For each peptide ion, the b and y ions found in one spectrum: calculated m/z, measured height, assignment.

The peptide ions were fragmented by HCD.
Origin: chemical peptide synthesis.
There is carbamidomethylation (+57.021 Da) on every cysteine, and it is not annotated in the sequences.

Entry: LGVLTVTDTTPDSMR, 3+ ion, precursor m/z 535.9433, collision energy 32
171.11 14 b2
175.12 7 y1
270.18 32 b3
303.14 47 y5^2+
353.66 3 y6^2+
383.27 4 b4
393.19 11 y3
484.31 5 b5
508.22 18 y4
583.38 3 b6
605.27 100 y5
684.43 1 b7
706.32 6 y6
799.46 3 b8
807.37 4 y7
900.50 1 b9
922.39 3 y8
1023.44 5 y9

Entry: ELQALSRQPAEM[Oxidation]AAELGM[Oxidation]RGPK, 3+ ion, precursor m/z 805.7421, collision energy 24
147.11 15 y1
243.13 45 b2
244.17 50 y2
301.19 15 y3
371.19 45 b3
387.72 55 y7^2+
442.23 70 b4
452.24 15 y8^2+
457.29 15 y4
463.76 5 b8^2+
487.76 15 y9^2+
523.28 20 y10^2+
555.31 25 b5
596.79 35 y11^2+
604.32 10 y5
642.35 10 b6
661.35 70 y6
685.84 40 b12^2+
721.36 55 b13^2+
745.36 55 y14^2+
756.88 35 b14^2+
774.43 45 y7
798.45 25 b7
809.39 25 y15^2+
821.40 60 b15^2+
877.94 20 b16^2+
887.44 20 y16^2+
903.47 55 y8
926.51 50 b8
930.96 90 y17^2+
974.51 35 y9
979.97 10 b18^2+
987.50 35 y18^2+
1023.02 100 y19^2+
1045.55 15 y10
1058.02 15 b19^2+
1086.53 20 b20^2+
1087.05 60 y20^2+
1094.60 20 b10
1192.58 5 y11
1223.64 25 b11
1641.79 10 b15

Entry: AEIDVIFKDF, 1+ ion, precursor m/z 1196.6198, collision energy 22
409.21 14 y3
429.20 6 b4
528.27 46 b5
556.28 58 y4
641.35 56 b6
669.36 28 y5
768.43 15 y6
788.42 47 b7
883.46 7 y7
916.51 30 b8
996.54 15 y8
1031.54 100 b9

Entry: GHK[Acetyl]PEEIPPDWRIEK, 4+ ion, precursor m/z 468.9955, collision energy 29
147.11 3 y1
195.09 4 b2
296.15 4 b5^2+
347.52 11 y8^3+
360.67 4 b6^2+
365.19 27 b3
366.21 10 y5^2+
417.21 3 b7^2+
423.73 1 y6^2+
462.25 2 b4
472.25 29 y7^2+
520.78 100 y8^2+
577.32 1 y9^2+
591.29 6 b5
720.33 23 b6
731.42 10 y5
833.42 4 b7
846.45 4 y6
943.50 16 y7
1040.55 1 y8

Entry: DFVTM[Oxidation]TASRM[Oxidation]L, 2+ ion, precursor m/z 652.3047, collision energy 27
263.10 100 b2
279.14 10 y2
362.17 34 b3
421.20 9 y7^2+
435.24 12 y3
463.22 24 b4
471.72 39 y8^2+
513.24 12 b9^2+
521.26 22 y9^2+
522.27 33 y4
586.76 9 b10^2+
593.31 29 y5
594.79 3 y10^2+
610.25 5 b5
694.36 51 y6
711.30 4 b6
782.34 3 b7
841.39 37 y7
942.44 84 y8
1025.47 8 b9
1041.51 15 y9
1172.51 1 b10

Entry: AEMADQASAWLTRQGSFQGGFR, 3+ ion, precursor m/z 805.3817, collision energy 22
175.12 1 y1
201.09 63 b2
332.13 36 b3
403.16 19 b4
436.23 3 y4
518.19 13 b5
564.29 2 y5
570.29 9 y10^2+
620.81 20 y11^2+
646.25 9 b6
677.35 22 y12^2+
711.36 3 y6
716.34 2 b13^2+
717.29 13 b7
770.39 33 y13^2+
780.37 2 b14^2+
798.39 4 y7
804.32 3 b8
805.91 37 y14^2+
808.88 2 b15^2+
849.43 87 y15^2+
855.41 6 y8
875.36 3 b9
884.95 81 y16^2+
948.98 47 y17^2+
983.47 4 y9
1006.49 100 y18^2+
1042.01 93 y19^2+
1061.44 2 b10
1107.53 67 y20^2+
1172.05 1 y21^2+
1174.52 1 b11

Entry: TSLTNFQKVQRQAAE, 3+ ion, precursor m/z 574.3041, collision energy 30
148.06 22 y1
189.09 41 b2
219.10 8 y2
290.13 2 y3
302.17 5 b3
403.22 4 b4
418.19 2 y4
465.26 7 y8^2+
510.28 2 b9^2+
517.26 1 b5
529.29 10 y9^2+
574.29 100 y5
602.83 21 y10^2+
659.85 46 y11^2+
664.33 2 b6
702.35 27 y6
710.37 97 y12^2+
716.39 6 b12^2+
751.91 4 b13^2+
766.91 84 y13^2+
787.43 3 b14^2+
792.39 2 b7
801.42 28 y7
810.43 40 y14^2+
929.52 11 y8
1057.57 8 y9
1204.64 3 y10
1318.69 1 y11

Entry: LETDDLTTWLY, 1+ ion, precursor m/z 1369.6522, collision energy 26
574.24 20 b5
683.34 14 y5
687.32 32 b6
788.37 38 b7
889.41 42 b8
1075.49 100 b9
1188.58 74 b10

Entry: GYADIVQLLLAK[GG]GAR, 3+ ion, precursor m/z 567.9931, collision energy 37
175.12 14 y1
221.09 69 b2
246.16 4 y2
273.16 3 y4^2+
292.13 12 b3
303.18 40 y3
308.68 4 y5^2+
365.22 6 y6^2+
407.16 14 b4
421.76 2 y7^2+
520.24 8 b5
542.34 2 y9^2+
545.32 39 y4
616.35 89 y5
619.31 4 b6
729.44 100 y6
747.37 4 b7
842.52 73 y7
860.45 3 b8
955.60 53 y8
1083.66 38 y9
1182.73 9 y10

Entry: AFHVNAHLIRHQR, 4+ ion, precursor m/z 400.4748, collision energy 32
175.12 29 y1
219.11 3 b2
220.62 2 y3^2+
298.67 2 y4^2+
303.18 15 y2
320.53 13 y7^3+
344.21 3 y8^3+
355.21 22 y5^2+
356.17 10 b3
382.22 4 y9^3+
411.76 68 y6^2+
415.24 8 y10^3+
440.24 15 y3
460.93 52 y11^3+
480.29 29 y7^2+
515.80 23 y8^2+
569.28 5 b5
572.83 100 y9^2+
580.33 3 b10^2+
596.34 1 y4
622.36 80 y10^2+
640.32 3 b6
690.89 2 y11^2+
709.42 2 y5

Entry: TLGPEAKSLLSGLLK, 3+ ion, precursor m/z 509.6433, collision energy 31
147.11 5 y1
187.14 93 y3^2+
215.14 18 b2
272.16 3 b3
479.82 1 y9^2+
515.34 2 y10^2+
579.86 3 y11^2+
628.38 19 y12^2+
656.90 100 y13^2+
713.44 5 y14^2+
958.63 11 y9
1029.67 7 y10
1158.71 3 y11

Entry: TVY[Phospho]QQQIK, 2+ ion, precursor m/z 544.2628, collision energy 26
147.11 7 y1
201.12 29 b2
260.20 4 y2
388.26 3 y3
444.15 7 b3
493.74 15 y7^2+
516.31 5 y4
572.21 2 b4
644.37 8 y5
700.27 1 b5
828.33 3 b6
887.40 100 y6
941.41 2 b7
986.47 3 y7